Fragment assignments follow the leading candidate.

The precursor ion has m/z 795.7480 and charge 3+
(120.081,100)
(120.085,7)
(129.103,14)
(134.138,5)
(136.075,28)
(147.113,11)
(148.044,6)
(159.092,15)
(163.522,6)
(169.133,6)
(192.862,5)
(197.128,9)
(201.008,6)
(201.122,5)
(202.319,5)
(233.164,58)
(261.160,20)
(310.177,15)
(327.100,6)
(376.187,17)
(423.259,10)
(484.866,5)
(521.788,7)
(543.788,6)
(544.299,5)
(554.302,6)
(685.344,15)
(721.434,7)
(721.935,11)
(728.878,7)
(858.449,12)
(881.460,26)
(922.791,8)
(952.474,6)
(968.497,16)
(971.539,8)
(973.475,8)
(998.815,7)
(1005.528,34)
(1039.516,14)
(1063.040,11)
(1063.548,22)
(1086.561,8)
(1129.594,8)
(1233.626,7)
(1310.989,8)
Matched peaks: 147.113 -> y1 +K; 310.177 -> y2 +Y; 423.259 -> y3 +L; 554.302 -> y4 +M; 685.344 -> y5 +M; 881.460 -> y7 +PV; 968.497 -> y8 +S; 1039.516 -> y9 +A; 1005.528 -> y17 2+; 1063.040 -> y18 2+ +D; 261.160 -> b2 +FL; 376.187 -> b3 +D; 1233.626 -> b10; 129.103 -> y1-H2O; 1086.561 -> b9-H2O; 543.788 -> b9-H2O 2+; 973.475 -> b17-NH3 2+; 233.164 -> a2; 169.133 -> int. PV-CO; 197.128 -> int. PV; 120.081 -> immonium F; 136.075 -> immonium Y; 1063.548 -> y18 2+ isotope
Proposed sequence: FLDPFLRNTELASPVMMLYK, 0.99
Modified residues: none | Chemical formula: C111H173N25O29S2 | Theoretical neutral mass: 2384.2272 Da | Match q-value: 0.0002 | Source protein: CCR4-NOT transcription complex subunit 1 (LOC113504324, A0A7E5WNX7) | Organism: Trichoplusia ni | Stretches of unproven order: F1-L2, P4-E10, P14-V15

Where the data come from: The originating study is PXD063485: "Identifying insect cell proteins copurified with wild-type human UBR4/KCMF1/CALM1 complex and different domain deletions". In terms of species, the sample is from Trichoplusia ni. Sample details: strain: High Five cells; material: purified recombinant human UBR4/KCMF1/CALM1 complex with copurified insect proteins; extract: HisTrap affinity and size-exclusion purification. Digestion of the proteins employed trypsin. Acquired on Orbitrap Exploris 480 with HCD.